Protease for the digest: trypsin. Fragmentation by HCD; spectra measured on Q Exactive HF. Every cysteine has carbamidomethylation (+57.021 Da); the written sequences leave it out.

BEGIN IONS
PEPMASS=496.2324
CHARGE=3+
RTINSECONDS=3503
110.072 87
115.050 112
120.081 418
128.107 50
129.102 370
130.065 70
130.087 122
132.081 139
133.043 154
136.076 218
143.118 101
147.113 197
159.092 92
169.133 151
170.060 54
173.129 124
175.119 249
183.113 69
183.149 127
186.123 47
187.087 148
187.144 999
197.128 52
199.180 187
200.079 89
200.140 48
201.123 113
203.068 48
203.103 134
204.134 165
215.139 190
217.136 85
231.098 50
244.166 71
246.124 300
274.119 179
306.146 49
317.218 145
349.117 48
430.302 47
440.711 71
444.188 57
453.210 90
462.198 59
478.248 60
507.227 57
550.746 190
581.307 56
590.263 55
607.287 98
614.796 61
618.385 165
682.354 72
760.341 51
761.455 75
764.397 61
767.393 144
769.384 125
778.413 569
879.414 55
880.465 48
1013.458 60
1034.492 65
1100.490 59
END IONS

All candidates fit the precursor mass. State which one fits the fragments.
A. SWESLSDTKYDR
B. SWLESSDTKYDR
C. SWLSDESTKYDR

Answer: C
Per candidate, the matched b and y ions number 7 for A, 9 for B and 12 for C.

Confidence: near certain, 99%
Ions assigned: [(136.076, "Y immonium"), (159.092, "W immonium"), (175.119, "y(1)"), (246.124, "a(2)"), (274.119, "b(2)"), (440.711, "y(7)-H2O++"), (453.210, "y(3)"), (507.227, "y(8)++"), (550.746, "y(9)++"), (581.307, "y(4)"), (590.263, "b(10)-H2O++"), (607.287, "y(10)++"), (682.354, "y(5)"), (769.384, "y(6)"), (1013.458, "y(8)"), (1034.492, "b(9)"), (1100.490, "y(9)")]